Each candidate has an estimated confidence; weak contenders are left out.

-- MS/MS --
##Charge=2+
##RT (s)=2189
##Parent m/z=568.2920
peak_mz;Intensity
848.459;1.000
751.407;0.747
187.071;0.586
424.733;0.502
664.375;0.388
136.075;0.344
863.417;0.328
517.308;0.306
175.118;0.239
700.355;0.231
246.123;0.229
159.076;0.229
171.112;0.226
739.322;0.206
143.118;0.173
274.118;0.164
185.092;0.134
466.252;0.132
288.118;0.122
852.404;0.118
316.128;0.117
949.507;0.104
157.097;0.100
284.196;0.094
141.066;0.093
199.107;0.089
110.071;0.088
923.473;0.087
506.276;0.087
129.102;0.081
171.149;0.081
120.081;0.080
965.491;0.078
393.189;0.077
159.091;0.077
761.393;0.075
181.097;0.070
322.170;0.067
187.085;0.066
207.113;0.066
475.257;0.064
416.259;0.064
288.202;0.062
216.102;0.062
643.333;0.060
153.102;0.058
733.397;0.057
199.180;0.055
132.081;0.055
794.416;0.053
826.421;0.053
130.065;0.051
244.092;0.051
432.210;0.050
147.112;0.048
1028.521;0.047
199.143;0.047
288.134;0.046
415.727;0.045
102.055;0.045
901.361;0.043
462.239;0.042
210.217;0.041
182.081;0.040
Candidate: GETPSFTQIR (0.99)
Modifications: none | Mass error: +2.2 ppm | Matched intensity: 58% | Backbone bonds with an ion: 8 of 9 | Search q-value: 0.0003 | Protein: von Willebrand factor D and EGF domain-containing protein-like (LOC116305156, A0A6P8IUZ9) | Location: 1256-1265 | Observed mass: 1134.569 Da | Order not fixed by the main ion series: G1-E2
Ions assigned:
- immonium E, 102.055
- immonium F, 120.081
- PS-CO internal, 157.097
- a2, 159.076
- TP-CO internal, 171.112
- y1, 175.118
- TP-H2O internal, 181.097
- PS internal, 185.092
- b2, 187.071
- TP internal, 199.107
- b3, 288.118
- y2, 288.202
- y7-H2O++, 415.727
- y3, 416.259
- y7++, 424.733
- y8-H2O++, 466.252
- y8++, 475.257
- y4, 517.308
- y5, 664.375
- y6-H2O, 733.397
- y6, 751.407
- y7, 848.459
- y8, 949.507
Probably mixed in: SWYGHISMR, charge 2, m/z 568.77; its peaks: b2 274.118, y3 393.189, y4 506.276, y5 643.333, y6 700.355, y7 863.417

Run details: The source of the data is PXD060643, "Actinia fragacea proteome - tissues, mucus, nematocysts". The specimen is from Actinia fragacea. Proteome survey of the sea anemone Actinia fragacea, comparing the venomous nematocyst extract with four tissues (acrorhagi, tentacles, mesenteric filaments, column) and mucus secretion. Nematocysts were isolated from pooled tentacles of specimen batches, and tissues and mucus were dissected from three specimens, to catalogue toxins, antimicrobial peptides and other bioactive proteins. Conditions of this sample: material: nematocysts; extract: SDT buffer protein extract, trypsin digest. Digestion enzyme: trypsin. The data come from Q Exactive HF.